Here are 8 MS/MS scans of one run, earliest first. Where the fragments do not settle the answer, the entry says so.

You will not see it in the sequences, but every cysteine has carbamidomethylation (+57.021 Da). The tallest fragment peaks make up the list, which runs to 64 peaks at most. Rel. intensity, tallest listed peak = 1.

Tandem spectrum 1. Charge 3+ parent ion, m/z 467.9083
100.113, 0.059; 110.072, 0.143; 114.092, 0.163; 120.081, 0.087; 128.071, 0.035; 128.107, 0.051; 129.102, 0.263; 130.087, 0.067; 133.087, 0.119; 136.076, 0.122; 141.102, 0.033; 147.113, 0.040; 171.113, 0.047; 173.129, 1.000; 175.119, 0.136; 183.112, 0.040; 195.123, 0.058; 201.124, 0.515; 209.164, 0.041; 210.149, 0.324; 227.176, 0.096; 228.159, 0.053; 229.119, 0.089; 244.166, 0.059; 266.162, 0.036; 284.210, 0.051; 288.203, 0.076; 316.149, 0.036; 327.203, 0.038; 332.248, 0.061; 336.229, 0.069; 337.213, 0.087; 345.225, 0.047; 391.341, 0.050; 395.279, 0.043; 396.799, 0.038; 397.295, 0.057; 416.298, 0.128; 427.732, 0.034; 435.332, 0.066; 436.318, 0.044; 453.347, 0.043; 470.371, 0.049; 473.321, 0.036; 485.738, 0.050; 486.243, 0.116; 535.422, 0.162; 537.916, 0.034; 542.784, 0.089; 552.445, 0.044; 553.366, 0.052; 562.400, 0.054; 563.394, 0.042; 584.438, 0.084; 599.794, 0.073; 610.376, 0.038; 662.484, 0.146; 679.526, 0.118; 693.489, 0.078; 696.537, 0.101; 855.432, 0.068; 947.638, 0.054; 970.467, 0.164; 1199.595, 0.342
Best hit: no peptide assigned
Observed mass: 1400.703 Da

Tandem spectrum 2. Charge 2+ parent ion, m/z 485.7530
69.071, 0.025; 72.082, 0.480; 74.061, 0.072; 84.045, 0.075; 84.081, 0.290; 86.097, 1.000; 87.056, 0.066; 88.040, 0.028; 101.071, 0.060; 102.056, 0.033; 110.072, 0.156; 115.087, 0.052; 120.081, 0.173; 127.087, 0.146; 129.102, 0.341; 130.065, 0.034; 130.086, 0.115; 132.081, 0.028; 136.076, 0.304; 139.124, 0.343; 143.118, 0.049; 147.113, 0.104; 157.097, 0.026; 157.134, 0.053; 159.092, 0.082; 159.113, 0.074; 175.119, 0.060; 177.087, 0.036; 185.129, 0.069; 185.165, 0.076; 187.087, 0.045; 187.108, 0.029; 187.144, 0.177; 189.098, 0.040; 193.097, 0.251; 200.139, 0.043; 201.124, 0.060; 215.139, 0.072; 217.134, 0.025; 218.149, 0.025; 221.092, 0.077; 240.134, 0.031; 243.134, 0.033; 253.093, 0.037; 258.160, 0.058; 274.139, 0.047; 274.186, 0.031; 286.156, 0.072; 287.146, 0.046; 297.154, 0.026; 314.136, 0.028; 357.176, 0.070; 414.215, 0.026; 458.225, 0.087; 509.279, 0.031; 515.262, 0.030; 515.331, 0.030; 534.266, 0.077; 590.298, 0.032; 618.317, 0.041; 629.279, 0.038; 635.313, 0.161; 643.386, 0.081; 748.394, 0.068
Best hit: not identified
Observed mass: 969.491 Da

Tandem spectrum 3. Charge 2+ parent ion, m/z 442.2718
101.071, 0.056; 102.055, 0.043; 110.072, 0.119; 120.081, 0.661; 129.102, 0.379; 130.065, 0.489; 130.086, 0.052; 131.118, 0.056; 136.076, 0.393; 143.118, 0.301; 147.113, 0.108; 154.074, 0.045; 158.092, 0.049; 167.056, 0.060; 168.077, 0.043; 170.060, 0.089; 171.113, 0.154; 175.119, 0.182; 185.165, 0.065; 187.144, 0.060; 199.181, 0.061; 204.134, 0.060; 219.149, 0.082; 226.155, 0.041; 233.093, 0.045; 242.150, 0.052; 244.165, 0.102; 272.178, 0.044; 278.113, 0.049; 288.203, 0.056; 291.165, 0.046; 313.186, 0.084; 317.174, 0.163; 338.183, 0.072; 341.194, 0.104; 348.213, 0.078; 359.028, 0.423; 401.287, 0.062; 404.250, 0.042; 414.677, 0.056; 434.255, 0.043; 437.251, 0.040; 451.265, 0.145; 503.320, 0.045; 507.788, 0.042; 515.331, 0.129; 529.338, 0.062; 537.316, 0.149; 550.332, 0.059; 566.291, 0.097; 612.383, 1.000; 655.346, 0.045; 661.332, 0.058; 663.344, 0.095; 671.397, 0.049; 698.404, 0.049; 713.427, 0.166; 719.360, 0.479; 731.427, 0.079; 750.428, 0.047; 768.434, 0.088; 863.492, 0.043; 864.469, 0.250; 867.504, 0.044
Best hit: GLTPNLIR 0.95
PTMs: none | Calculated mass: 882.5287 Da | Bond coverage: 6 of 7 | Observed mass: 882.529 Da | Residues whose order the peaks leave open: G1-L2
Peaks accounted for: 612.383 = y5 | 143.118 = a2 | 175.119 = y1 | 713.427 = y6 | 171.113 = b2 | 515.331 = y4 | 244.165 = a3 | 348.213 = y6-H2O(2+) | 401.287 = y3 | 288.203 = y2 | 158.092 = y1-NH3

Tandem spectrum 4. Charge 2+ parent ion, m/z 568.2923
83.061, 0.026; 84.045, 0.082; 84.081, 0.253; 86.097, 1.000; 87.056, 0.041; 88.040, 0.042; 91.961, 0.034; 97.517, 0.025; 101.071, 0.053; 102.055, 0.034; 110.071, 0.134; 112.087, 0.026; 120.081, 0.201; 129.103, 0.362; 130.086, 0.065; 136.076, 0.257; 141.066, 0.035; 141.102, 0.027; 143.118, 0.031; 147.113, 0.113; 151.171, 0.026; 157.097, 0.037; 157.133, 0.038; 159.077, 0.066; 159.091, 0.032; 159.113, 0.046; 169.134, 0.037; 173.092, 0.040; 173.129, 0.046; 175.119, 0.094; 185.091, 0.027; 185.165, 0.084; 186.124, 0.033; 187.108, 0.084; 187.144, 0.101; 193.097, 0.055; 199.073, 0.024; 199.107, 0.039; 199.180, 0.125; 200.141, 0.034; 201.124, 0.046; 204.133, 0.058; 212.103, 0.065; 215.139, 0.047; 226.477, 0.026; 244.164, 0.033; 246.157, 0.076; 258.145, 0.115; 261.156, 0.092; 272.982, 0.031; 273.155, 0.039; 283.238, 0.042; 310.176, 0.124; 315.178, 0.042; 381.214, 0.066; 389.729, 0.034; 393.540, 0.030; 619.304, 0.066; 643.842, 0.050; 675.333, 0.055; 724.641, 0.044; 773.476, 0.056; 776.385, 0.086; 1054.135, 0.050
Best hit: not identified
Observed mass: 1134.570 Da

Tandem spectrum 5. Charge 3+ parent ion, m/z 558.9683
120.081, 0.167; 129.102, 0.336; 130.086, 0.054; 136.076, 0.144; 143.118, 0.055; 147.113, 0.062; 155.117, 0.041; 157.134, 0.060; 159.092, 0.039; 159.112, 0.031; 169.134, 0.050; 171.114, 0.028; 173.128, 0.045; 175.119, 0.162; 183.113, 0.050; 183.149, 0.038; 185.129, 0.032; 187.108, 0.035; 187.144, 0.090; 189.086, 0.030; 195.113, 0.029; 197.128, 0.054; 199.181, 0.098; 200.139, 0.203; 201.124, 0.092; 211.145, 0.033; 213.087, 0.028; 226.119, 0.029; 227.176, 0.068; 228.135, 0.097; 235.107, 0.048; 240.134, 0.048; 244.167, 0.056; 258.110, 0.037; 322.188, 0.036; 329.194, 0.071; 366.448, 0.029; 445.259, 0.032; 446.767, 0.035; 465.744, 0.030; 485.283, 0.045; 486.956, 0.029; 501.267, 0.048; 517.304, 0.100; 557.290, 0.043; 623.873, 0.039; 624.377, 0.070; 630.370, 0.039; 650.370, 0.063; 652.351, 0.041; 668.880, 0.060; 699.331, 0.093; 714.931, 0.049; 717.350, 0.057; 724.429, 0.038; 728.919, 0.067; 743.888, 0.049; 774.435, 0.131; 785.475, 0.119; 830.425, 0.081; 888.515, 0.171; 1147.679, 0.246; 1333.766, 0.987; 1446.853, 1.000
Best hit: KQEETTLAGSLADALK 0.90
PTMs: none | Calculated mass: 1673.8836 Da | Bond coverage: 6 of 15 | Observed mass: 1673.883 Da | Residues whose order the peaks leave open: K1-T6, G9-S10, A12-L15
Peaks accounted for: 129.102 = y1-H2O | 120.081 = b2-H2O(2+) | 774.435 = y8 | 517.304 = y5 | 699.331 = b6-H2O | 830.425 = b7 | 147.113 = y1 | 717.350 = b6 | 130.086 = y1-NH3 | 240.134 = b2-NH3 | 630.370 = y6

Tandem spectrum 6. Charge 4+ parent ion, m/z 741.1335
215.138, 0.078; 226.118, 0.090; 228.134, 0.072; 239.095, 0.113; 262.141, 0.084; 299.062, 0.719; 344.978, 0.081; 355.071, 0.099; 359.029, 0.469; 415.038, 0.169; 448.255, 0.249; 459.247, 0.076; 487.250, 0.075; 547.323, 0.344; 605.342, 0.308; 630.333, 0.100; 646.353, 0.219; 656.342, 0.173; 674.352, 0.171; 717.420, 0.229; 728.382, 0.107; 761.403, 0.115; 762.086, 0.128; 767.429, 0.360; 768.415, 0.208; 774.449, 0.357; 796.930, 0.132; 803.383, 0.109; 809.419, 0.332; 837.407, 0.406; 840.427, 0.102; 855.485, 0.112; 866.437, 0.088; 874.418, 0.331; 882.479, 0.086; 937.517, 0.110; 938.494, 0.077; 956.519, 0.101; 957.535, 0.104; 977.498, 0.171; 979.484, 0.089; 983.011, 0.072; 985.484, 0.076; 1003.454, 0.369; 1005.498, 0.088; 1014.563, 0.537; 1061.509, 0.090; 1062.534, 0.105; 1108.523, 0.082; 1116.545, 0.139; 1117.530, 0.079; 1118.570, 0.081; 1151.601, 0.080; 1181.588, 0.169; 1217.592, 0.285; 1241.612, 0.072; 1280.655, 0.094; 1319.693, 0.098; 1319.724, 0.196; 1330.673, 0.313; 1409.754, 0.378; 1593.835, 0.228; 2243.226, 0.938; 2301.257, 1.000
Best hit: LSSTLLGHEQDVKDVATTEYGGLVSVSR 0.90
PTMs: none | Calculated mass: 2960.5091 Da | Bond coverage: 7 of 27 | Observed mass: 2960.505 Da | Residues whose order the peaks leave open: L1-E9, Q10-D11, K13-E19, G21-L23, S25-R28
Peaks accounted for: 774.449 = y8 | 547.323 = y5 | 448.255 = y4 | 1181.588 = b11 | 937.517 = y9 | 1280.655 = b12 | 938.494 = b9

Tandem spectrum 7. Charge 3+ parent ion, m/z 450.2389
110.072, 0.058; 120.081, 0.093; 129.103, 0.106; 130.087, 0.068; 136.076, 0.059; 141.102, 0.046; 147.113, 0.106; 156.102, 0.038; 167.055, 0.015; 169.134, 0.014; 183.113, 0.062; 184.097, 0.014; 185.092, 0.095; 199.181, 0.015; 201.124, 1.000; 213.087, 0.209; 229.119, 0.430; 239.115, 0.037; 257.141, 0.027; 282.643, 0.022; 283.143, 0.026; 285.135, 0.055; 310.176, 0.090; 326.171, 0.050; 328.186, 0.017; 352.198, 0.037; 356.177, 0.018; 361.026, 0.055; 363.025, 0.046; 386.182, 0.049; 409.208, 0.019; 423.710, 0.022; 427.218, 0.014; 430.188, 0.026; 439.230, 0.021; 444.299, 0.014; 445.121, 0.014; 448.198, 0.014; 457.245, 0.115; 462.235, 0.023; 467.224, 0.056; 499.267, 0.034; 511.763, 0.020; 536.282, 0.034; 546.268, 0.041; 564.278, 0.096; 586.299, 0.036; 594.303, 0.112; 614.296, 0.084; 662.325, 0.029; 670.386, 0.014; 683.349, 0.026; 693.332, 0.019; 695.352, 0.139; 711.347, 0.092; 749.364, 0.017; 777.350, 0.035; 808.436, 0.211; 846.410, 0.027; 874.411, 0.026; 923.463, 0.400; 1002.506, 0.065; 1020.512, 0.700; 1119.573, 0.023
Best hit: unassigned
Observed mass: 1347.695 Da
Part of the spectrum fits: DLVPDLTHFYK (3+), giving 147.113 = y1 | 229.119 = b2 | 310.176 = y2 | 328.186 = b3 | 457.245 = y3 | 594.303 = y4 | 695.352 = y5 | 808.436 = y6 | 923.463 = y7 | 1020.512 = y8

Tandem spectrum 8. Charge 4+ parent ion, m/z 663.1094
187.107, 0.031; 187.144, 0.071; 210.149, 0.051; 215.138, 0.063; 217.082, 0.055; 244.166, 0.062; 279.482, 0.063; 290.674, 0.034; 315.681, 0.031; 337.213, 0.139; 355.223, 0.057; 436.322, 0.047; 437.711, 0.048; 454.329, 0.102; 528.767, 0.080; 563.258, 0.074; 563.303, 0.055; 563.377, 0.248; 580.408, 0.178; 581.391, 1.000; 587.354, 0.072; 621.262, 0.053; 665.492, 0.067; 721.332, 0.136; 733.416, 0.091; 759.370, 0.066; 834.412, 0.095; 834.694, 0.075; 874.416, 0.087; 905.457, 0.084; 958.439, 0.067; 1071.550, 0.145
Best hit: LKDENDVSGLITASCLLTKFVTPK 0.25 or something else 0.75
Observed mass: 2648.408 Da
Peaks accounted for: 1071.550 = b10 | 733.416 = y13(2+) | 958.439 = b9 | 244.166 = y2

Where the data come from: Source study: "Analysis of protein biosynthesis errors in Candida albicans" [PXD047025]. The origin of the sample is Candida albicans. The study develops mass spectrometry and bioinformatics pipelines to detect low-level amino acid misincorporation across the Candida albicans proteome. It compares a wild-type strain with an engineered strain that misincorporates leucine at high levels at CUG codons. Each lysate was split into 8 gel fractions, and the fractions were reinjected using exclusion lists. Sample details: strain: T0; genotype: wild type; material: cells; medium: YPD; time: exponential phase (OD 1.0-1.5). Proteins were subjected to digestion with trypsin. Acquisition instrument: Q Exactive.